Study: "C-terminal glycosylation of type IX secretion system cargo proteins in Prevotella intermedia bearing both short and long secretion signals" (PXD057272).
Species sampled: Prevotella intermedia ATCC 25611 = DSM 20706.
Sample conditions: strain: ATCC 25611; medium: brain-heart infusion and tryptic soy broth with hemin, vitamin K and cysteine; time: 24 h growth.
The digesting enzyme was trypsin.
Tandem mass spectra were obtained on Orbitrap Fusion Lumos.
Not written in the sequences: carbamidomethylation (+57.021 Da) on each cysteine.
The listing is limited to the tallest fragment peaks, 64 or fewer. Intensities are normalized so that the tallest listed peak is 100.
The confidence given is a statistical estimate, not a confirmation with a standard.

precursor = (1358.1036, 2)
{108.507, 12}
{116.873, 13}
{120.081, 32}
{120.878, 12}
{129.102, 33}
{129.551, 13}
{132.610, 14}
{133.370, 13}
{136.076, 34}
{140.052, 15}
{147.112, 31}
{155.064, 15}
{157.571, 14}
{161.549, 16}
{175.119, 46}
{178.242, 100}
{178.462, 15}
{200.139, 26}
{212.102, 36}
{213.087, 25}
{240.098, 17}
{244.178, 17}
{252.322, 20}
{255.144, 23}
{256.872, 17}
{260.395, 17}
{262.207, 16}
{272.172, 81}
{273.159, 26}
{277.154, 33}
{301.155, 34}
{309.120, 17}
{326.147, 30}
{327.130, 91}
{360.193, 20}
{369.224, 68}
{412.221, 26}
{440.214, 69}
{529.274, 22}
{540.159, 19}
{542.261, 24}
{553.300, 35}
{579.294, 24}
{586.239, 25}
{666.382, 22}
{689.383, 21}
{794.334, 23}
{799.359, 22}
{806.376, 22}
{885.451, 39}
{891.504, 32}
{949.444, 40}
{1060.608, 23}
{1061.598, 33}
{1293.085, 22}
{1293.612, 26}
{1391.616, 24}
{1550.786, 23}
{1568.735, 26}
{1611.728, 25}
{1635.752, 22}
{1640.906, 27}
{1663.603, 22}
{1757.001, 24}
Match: DPNLLLFDSGDFCQGSPYFTM(ox)FK
Estimated probability: 0.90
Chemical formula: C124H175N27O38S2 | Error: -3.9 ppm | Bond coverage: 8 of 22 | Measured neutral mass: 2714.193 Da | Residues the ladder does not order: D1-P2, F7-S16, P17-F19, T20-F22
Interpreted peaks: 120.081 -> imm. F, 129.102 -> y1-H2O, 136.076 -> imm. Y, 147.112 -> y1, 213.087 -> b2, 277.154 -> y2-NH3, 309.120 -> b3-H2O, 327.130 -> b3, 412.221 -> a4, 440.214 -> b4, 542.261 -> y4, 553.300 -> b5, 666.382 -> b6, 885.451 -> y7-CH4SO, 949.444 -> y7